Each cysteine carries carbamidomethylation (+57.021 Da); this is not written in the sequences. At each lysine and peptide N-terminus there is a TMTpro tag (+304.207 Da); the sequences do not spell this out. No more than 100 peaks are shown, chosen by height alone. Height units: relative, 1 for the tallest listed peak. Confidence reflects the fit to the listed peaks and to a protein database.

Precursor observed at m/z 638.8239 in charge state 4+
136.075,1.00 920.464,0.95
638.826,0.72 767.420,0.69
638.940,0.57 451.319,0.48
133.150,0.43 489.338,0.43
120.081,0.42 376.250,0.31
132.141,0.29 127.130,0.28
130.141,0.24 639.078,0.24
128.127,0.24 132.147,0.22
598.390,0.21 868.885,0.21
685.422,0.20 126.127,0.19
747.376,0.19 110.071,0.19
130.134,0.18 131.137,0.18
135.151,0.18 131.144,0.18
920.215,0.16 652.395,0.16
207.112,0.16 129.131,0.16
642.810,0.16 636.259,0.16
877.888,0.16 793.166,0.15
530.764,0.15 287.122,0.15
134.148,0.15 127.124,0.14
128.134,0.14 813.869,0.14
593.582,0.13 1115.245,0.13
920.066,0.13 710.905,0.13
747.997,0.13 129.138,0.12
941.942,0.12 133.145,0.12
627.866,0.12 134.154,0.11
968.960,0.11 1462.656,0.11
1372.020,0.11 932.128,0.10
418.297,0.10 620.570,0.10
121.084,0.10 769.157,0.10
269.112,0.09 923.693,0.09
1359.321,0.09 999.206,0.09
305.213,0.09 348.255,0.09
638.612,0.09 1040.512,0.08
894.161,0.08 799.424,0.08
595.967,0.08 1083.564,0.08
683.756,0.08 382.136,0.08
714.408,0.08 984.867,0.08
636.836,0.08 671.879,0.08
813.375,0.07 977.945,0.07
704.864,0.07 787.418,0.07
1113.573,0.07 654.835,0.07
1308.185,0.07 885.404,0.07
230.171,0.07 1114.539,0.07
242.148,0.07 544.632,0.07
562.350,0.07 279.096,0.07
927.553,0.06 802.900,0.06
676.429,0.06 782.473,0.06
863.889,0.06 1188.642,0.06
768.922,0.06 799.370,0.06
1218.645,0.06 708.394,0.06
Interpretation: ALYDYEGQEHDELSFK [confident]
PTMs: only the fixed ones
Calculated mass: 2551.2728 Da
Matched intensity: 62%
Backbone bonds with an ion: 11 of 15
Species: Homo sapiens
Neutral mass: 2551.266 Da
Peak assignments: 110.071 = H immonium, 120.081 = F immonium, 121.084 = F immonium iso1, 126.127 = reporter, 127.124 = reporter, 127.130 = reporter, 128.127 = reporter, 128.134 = reporter, 129.131 = reporter, 129.138 = reporter, 130.134 = reporter, 130.141 = reporter, 131.137 = reporter, 131.144 = reporter, 132.141 = reporter, 132.147 = reporter, 133.145 = reporter, 133.150 = reporter, 134.148 = reporter, 134.154 = reporter, 135.151 = reporter, 136.075 = Y immonium, 279.096 = int YD, 305.213 = whole tag, 348.255 = a1, 376.250 = b1, 382.136 = int EHD, 451.319 = y1, 489.338 = b2, 595.967 = y12^3+, 598.390 = y2, 638.826 = p^4+, 639.078 = p^4+ iso1, 652.395 = b3, 654.835 = y8^2+, 685.422 = y3, 747.376 = y10^2+, 767.420 = b4, 802.900 = y11-H2O^2+, 813.375 = b11^2+, 813.869 = b11^2+ iso1, 868.885 = b12-H2O^2+, 877.888 = b12^2+, 927.553 = y5, 941.942 = y13-H2O^2+, 968.960 = b14-H2O^2+, 977.945 = b14^2+

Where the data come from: The sample under study is from Homo sapiens. Recorded for this sample: run type: fraction series; material: spinal cord tissue; extract: high-pH reversed-phase peptide fraction; fraction: 62. Protease for the digest: trypsin. Spectra were acquired by HCD fragmentation; the instrument was Orbitrap Astral.